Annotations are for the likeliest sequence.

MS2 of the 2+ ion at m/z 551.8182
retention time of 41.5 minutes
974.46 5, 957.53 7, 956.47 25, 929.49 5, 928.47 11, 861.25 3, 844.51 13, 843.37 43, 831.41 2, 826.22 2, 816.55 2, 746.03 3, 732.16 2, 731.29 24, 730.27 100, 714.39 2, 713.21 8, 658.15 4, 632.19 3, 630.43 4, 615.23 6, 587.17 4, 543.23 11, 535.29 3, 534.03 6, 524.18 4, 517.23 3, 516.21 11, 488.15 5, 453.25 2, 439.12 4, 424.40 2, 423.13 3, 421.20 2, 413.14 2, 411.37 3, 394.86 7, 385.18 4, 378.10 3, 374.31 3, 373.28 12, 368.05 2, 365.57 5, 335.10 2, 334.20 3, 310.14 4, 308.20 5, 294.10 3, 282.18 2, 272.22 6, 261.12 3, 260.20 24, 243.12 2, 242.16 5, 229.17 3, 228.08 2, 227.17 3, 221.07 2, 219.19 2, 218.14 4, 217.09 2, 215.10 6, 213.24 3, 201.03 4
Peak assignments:
  260.20 y2 +LK
  373.28 y3 +I
  831.41 y7
  272.22 b2 +RD
  385.18 b3 +L
  516.21 b4 +M
  615.23 b5 +V
  730.27 b6 +D
  843.37 b7 +I
  956.47 b8 +L
  242.16 y2-H2O
  368.05 b3-NH3
  713.21 b6-NH3
  928.47 y8-H2O or a8
  374.31 y3 iso1
  517.23 b4 iso1
  714.39 b6-NH3 iso1
  731.29 b6 iso1
  844.51 b7 iso1
  957.53 b8 iso1
Sequence: RDLMVDILK
Certainty: 99%
Also possible: nothing close
Mods: none; Formula: C48H87N13O14S; Precursor mass error: +0.2 ppm; Explained intensity: 67%; Backbone bonds with an ion: 7 of 8; Taxon: Bacillus subtilis; Measured neutral mass: 1101.622 Da

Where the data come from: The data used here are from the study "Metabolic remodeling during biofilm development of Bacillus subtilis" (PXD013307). The biological material was derived from Bacillus subtilis subsp. subtilis NCIB 3610 = ATCC 6051 = DSM 10. Sample conditions: strain: NCIB 3610; material: pellicle biofilm cells; time: 32 h. The enzyme used for digestion was trypsin. The peptide ions were fragmented by HCD. Fragments were measured at unit resolution, so match them within 0.5 m/z.